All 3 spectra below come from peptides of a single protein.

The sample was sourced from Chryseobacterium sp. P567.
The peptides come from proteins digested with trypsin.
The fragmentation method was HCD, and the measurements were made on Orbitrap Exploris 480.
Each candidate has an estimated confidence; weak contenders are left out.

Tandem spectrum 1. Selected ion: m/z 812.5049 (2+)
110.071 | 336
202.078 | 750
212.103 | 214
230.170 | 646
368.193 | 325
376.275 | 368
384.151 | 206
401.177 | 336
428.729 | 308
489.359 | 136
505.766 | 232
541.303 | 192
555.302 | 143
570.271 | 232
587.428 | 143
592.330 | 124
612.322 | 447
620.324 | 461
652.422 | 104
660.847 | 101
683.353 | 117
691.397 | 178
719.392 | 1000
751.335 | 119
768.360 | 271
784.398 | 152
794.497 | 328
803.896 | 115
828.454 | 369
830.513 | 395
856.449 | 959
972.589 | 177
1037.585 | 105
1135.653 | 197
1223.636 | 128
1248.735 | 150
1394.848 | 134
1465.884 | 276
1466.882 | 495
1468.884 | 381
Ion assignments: 376.275: y1 +K(tmt); 489.359: y2 +I; 652.422: y3 +Y; 794.497: y5 +AA; 1037.585: y7 +QD; 587.428: b1 +(tmt)-K(tmt); 830.513: b3 +QD; 972.589: b5 +AA; 1135.653: b6 +Y; 1248.735: b7 +I; 230.170: cleaved tag
Candidate peptides:
* (tmt)-K(tmt)QDAAYIK(tmt) - high

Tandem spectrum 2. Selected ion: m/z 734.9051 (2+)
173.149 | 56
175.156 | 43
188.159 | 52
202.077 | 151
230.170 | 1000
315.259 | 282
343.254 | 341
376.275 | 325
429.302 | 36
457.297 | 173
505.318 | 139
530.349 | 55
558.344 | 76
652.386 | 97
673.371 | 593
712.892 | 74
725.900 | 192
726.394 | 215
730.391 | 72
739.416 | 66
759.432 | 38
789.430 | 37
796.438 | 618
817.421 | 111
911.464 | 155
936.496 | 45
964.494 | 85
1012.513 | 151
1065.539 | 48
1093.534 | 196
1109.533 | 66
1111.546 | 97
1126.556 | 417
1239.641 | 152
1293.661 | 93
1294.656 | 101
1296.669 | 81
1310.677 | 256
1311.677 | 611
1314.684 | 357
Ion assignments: 376.275: y1 +K(tmt); 505.318: y2 +E; 652.386: y3 +F; 739.416: y4 +S; 796.438: y5 +G; 911.464: y6 +D; 1012.513: y7 +T; 1126.556: y8 +N; 343.254: b1 +(tmt)-I; 457.297: b2 +N; 558.344: b3 +T; 673.371: b4 +D; 730.391: b5 +G; 817.421: b6 +S; 964.494: b7 +F; 1093.534: b8 +E; 1109.533: y8-NH3; 315.259: a1; 429.302: a2; 530.349: a3; 789.430: a6; 936.496: a7; 1065.539: a8; 725.900: p-H2O++; 726.394: p-NH3++; 230.170: cleaved tag
Candidate peptides:
* (tmt)-INTDGSFEK(tmt) - high

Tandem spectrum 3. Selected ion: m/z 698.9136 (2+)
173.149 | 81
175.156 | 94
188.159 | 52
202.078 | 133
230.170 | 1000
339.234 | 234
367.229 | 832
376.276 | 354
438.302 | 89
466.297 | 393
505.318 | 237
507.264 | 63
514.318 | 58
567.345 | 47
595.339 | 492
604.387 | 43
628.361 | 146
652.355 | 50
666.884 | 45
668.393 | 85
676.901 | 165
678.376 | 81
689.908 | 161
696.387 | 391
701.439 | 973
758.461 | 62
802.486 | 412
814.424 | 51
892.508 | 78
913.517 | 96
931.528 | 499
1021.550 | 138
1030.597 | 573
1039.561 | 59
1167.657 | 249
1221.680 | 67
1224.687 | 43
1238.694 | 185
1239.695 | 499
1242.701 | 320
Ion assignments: 376.276: y1 +K(tmt); 505.318: y2 +E; 604.387: y3 +V; 701.439: y4 +P; 802.486: y5 +T; 931.528: y6 +E; 1030.597: y7 +V; 367.229: b1 +(tmt)-H; 466.297: b2 +V; 595.339: b3 +E; 696.387: b4 +T; 892.508: b6 +PV; 1021.550: b7 +E; 913.517: y6-H2O; 678.376: b4-H2O; 339.234: a1; 438.302: a2; 567.345: a3; 668.393: a4; 689.908: p-H2O++; 230.170: cleaved tag
Candidate peptides:
* (tmt)-HVETPVEK(tmt) - high

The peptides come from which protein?
LysM peptidoglycan-binding domain-containing protein (EU348_17210, A0A411DU55, Chryseobacterium indologenes).

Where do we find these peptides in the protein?
HVETPVEK (145-152), KQDAAYIK (300-307), INTDGSFEK (559-567).

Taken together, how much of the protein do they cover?
Residue count: 25 covered of 643 total (4%).